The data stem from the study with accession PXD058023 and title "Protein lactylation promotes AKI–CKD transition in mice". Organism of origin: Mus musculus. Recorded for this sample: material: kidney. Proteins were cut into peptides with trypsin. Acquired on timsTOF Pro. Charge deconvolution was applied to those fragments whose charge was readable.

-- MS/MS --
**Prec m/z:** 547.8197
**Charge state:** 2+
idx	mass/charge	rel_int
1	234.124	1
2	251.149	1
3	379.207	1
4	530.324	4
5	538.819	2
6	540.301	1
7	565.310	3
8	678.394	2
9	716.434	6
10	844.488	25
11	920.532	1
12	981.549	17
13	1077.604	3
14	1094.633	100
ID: LHQK(cm)LLER
Chance of being right: 75%
Neutral mass: 1093.625 Da
Assigned peaks: b2+ = 251.15 | b3+ = 379.21 | y4+ = 530.32 | prec-H2O++ = 538.82 | b4+ = 565.31 | b5+ = 678.39 | y5+ = 716.43 | y6+ = 844.49 | b7+ = 920.53 | y7+ = 981.55 | prec+ = 1094.63